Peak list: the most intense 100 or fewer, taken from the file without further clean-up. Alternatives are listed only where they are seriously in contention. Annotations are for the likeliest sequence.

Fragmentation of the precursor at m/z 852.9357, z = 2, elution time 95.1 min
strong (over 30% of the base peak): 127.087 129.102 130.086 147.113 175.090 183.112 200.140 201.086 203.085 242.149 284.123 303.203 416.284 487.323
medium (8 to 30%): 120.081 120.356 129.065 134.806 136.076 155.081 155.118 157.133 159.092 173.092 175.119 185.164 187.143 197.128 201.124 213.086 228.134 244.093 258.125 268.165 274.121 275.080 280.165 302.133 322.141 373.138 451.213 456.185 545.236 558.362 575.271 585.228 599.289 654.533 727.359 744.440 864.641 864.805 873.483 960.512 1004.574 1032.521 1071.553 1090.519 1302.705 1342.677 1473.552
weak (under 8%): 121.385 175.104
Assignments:
129.102 y1-H2O
130.086 y1-NH3
147.113 y1
159.092 immonium W
173.092 int AE-CO
175.090 a2
201.086 int AE
203.085 b2
242.149 int LQ
258.125 int WA
274.121 b3
284.123 int AET-H2O
302.133 int AET
303.203 y3
416.284 y4
487.323 y5
558.362 y6
599.289 b6-H2O
744.440 y7
873.483 y8
960.512 y9
1071.553 y10-NH3
1302.705 y12
Call: AMAETLQSEWAAIGVK (confidence 0.99)
Modifications: none | Calculated mass: 1703.8553 Da | Explained intensity: 55% | Backbone bonds with an ion: 11 of 15 | Observed mass: 1703.857 Da | Stretches of unproven order: A1-M2, T5-Q7, G14-V15

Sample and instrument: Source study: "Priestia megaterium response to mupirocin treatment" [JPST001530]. Organism: Priestia megaterium NBRC 15308 = ATCC 14581. The protein sample was treated with trypsin for digestion. The experiment used Q Exactive as its mass spectrometer.